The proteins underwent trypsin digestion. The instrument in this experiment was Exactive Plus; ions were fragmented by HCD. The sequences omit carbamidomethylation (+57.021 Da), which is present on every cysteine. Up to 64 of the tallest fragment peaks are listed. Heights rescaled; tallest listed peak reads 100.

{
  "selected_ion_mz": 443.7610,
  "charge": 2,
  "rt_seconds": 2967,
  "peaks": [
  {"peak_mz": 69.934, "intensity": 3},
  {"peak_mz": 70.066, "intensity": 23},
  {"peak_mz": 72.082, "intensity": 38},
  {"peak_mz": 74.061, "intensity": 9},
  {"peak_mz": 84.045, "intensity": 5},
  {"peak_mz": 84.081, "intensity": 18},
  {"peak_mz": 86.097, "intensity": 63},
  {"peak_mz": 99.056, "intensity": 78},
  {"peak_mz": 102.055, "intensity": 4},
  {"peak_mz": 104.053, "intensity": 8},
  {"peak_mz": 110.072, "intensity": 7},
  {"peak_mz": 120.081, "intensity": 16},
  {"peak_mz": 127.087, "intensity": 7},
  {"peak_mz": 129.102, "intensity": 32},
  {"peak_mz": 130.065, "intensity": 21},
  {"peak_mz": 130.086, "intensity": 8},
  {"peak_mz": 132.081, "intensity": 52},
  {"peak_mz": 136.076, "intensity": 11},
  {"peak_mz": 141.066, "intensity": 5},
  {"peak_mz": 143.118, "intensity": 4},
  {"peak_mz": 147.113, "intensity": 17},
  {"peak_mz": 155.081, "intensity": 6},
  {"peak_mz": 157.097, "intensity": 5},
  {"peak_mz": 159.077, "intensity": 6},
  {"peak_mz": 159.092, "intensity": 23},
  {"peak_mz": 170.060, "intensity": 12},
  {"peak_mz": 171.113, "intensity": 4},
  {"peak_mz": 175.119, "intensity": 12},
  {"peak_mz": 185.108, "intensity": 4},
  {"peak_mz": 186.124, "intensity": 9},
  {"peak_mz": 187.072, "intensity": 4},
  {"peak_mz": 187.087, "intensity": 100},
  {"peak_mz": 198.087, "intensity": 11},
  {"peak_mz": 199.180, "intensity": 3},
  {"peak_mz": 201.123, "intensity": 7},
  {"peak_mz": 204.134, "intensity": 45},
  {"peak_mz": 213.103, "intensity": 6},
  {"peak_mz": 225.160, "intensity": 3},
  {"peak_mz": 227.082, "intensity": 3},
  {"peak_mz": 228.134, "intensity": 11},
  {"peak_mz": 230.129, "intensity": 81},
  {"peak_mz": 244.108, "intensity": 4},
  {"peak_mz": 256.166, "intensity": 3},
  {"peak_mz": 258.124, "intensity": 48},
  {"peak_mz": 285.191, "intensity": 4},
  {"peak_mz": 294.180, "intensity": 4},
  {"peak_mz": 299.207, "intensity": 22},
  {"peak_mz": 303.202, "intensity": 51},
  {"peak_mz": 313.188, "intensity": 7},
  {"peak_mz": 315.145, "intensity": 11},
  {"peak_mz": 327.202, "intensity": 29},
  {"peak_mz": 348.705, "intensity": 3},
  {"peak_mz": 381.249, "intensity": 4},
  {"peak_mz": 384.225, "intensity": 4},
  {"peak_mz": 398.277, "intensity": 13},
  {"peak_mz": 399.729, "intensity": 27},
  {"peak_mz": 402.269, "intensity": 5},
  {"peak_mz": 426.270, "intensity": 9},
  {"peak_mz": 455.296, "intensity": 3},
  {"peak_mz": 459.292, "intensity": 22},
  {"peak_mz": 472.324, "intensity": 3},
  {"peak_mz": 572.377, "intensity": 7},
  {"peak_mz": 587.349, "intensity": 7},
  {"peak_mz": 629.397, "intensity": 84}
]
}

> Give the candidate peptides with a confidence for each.
AWGLGVVGK
ID confidence: 99%
Next best: n/a

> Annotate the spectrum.
immonium V (72.082); immonium K-17 (84.081); immonium L/I (86.097); y1-18 (129.102); y1-17 (130.086); int GL-28 (143.118); y1 (147.113); int GV (157.097); immonium W (159.092); int GL (171.113); y2-18 (186.124); y2 (204.134); int GLG (228.134); a2 (230.129); int WG (244.108); int GVV (256.166); b2 (258.124); y3-18 (285.191); y3 (303.202); int GVVG (313.188); b3 (315.145); int GLGV (327.202); y8-17(2+) (399.729); y4 (402.269); y5 (459.292); y6 (572.377); y7 (629.397)

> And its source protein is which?
Indolepyruvate oxidoreductase subunit IorA (Moth_2277, Q2RG75), residues 305 to 313; number of other genes with the same peptide: 1.

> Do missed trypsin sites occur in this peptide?
Zero missed sites.